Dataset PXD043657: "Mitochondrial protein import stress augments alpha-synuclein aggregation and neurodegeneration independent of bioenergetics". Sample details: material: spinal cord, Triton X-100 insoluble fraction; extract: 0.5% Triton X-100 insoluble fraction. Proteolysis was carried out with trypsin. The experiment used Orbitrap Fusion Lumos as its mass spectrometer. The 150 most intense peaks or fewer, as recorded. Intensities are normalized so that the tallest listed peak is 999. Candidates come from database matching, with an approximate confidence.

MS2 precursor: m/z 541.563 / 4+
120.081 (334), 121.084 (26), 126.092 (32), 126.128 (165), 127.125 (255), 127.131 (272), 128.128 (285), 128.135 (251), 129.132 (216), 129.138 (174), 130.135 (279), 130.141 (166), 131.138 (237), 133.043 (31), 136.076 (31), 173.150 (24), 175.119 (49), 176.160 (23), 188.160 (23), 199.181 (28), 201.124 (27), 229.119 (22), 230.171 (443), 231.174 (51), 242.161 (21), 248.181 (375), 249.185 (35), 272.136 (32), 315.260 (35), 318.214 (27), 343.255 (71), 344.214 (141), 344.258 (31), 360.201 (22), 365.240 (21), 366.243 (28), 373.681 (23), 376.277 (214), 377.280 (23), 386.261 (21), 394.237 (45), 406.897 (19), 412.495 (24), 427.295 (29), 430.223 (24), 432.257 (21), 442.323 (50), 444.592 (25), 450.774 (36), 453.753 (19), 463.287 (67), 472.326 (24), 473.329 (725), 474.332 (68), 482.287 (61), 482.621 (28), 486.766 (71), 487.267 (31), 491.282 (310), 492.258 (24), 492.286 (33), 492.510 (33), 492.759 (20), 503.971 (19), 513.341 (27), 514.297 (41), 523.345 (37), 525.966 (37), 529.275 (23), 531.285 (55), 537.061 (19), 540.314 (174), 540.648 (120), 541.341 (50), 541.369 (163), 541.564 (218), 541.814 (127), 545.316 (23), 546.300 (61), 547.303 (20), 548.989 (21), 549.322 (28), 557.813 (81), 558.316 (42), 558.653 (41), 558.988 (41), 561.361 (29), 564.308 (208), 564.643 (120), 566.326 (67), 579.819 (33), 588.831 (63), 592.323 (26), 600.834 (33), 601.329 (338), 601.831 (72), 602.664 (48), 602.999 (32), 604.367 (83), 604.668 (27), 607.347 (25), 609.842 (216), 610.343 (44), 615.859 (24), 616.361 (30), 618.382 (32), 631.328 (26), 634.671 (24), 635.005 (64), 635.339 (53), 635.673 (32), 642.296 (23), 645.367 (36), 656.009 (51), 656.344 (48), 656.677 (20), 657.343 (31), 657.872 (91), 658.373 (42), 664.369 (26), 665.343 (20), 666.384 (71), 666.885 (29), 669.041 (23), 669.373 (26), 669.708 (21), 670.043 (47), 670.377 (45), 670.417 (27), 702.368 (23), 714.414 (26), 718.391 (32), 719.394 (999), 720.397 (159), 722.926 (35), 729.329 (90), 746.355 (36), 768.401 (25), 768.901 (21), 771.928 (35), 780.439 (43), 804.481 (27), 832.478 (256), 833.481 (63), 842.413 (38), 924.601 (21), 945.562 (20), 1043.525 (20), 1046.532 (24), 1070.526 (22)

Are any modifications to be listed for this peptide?
Yes, this peptide carries a TMT 6/10/11-plex tag on the N-terminus and a TMT 6/10/11-plex tag on K15.

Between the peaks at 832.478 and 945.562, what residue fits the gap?
The difference is 113.084, which corresponds to leucine or isoleucine (L/I), residue mass 113.084.

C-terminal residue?
Lysine, written K.

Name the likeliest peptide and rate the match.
{"[TMT6plex]-NFLDLISSSGRRDPK[TMT6plex]": 0.99}

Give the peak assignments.
- y(1), 376.277
- y(2), 473.329
- y(8)^2, 566.326
- y(9)^2, 609.842
- y(9)^3, 406.897
- y(10)^2, 666.384
- y(10)^3, 444.592
- y(11)^2, 722.926
- y(11)^3, 482.287
- y(12)^2, 780.439
- y(14)^3, 607.347
- b(1), 344.214
- b(2), 491.282
- b(3), 604.367
- b(4), 719.394
- b(5), 832.478
- b(6), 945.562
- b(12)^3, 525.966
- b(13)^3, 564.308
- y(7)-NH3^2, 514.297
- y(8)-NH3^2, 557.813
- y(9)-H2O^2, 600.834
- y(9)-NH3^2, 601.329
- y(10)-NH3^2, 657.872
- y(11)-NH3^2, 714.414
- y(12)-NH3^2, 771.928
- b(4)-NH3, 702.368
- a(2), 463.287
- a(5), 804.481
- p-H2O^4, 537.061
- p^4, 541.564
- internal IS, 201.124
- internal LD, 229.119
- internal RD, 272.136
- immonium F, 120.081
- intact tag, 230.171
- reporter ion, 126.128
- reporter ion, 127.125
- reporter ion, 127.131
- reporter ion, 128.128
- reporter ion, 128.135
- reporter ion, 129.132
- reporter ion, 129.138
- reporter ion, 130.135
- reporter ion, 130.141
- reporter ion, 131.138
- immonium F+i, 121.084
- intact tag+i, 231.174
- y(1)+i, 377.280
- y(2)+i, 474.332
- y(11)^3+i, 482.621
- b(2)+i, 492.286
- p^4+i, 541.814
- y(8)-NH3^2+i, 558.316
- b(13)^3+i, 564.643
- y(9)-NH3^2+i, 601.831
- y(9)^2+i, 610.343
- y(10)-NH3^2+i, 658.373
- y(10)^2+i, 666.885
- b(4)+i, 720.397
- b(5)+i, 833.481

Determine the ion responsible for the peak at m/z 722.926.
m/z 722.926 is y(11)^2: the last 11 residues (LISSSGRRDPK), charge 2+.